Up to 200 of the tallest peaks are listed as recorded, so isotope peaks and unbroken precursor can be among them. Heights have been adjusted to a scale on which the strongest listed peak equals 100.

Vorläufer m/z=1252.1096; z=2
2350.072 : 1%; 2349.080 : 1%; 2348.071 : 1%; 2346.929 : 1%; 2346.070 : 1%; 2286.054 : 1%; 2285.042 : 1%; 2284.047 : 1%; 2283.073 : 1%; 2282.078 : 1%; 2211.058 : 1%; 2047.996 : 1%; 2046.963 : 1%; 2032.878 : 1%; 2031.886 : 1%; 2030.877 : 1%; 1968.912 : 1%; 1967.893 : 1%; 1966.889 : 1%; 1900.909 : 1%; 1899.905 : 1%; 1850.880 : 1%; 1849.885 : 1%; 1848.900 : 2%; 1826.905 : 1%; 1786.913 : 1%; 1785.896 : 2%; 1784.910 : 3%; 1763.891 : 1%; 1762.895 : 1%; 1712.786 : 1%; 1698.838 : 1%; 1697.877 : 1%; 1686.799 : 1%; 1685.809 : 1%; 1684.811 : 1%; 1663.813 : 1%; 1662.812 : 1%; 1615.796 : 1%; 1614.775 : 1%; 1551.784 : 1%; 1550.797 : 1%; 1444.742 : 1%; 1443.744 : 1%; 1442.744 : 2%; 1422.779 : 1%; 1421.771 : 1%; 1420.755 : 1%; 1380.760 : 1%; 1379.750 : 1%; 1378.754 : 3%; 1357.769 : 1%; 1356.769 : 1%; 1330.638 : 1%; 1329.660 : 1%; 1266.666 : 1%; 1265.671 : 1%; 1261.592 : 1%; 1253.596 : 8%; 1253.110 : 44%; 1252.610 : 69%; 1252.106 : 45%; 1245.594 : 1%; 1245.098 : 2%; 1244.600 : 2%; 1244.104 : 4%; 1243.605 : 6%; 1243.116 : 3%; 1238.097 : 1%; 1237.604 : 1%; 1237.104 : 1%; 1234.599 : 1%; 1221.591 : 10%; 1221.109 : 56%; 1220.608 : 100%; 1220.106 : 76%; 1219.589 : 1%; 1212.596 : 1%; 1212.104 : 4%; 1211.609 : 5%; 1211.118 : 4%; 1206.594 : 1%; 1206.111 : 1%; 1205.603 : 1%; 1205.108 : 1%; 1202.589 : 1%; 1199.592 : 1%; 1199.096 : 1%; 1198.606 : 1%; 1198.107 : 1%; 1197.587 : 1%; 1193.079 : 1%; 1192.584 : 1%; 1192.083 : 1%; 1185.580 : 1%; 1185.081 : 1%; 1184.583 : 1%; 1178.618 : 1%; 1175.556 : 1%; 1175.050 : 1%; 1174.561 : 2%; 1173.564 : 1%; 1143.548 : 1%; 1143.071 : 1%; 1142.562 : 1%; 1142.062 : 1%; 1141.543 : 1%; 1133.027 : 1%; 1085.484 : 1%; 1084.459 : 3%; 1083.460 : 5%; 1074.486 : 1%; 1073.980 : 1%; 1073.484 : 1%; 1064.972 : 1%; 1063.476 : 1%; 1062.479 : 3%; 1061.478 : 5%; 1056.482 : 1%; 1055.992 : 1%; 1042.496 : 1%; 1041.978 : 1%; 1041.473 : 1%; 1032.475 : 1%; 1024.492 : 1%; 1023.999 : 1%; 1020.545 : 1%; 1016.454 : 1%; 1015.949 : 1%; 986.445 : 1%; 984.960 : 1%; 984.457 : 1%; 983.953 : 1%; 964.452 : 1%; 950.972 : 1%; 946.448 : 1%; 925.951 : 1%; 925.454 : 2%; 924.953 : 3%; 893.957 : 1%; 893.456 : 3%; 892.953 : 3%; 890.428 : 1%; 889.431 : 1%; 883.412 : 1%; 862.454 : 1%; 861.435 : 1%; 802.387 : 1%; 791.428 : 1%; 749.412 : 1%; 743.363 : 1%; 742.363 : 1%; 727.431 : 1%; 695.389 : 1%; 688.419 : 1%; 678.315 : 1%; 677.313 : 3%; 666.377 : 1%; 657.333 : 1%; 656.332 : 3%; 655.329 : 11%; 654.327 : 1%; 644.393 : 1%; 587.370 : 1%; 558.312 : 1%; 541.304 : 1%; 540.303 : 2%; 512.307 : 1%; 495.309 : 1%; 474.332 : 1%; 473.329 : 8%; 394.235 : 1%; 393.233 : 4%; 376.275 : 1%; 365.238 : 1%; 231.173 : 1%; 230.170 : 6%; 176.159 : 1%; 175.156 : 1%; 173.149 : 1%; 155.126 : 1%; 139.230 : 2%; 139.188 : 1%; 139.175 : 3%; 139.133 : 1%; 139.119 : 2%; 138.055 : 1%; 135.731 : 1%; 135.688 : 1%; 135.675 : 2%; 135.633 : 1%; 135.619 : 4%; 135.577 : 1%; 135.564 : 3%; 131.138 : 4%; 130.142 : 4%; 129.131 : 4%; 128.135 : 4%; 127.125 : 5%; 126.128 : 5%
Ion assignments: none made
Rank 1: unassigned

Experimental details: The sample comes from Rattus norvegicus. Sample details: material: adenohypophysis; multiplexed conditions: negative control and GnRH (gonadorelin) treated. Digestion: trypsin. Fragmentation: HCD; instrument: Q Exactive HF.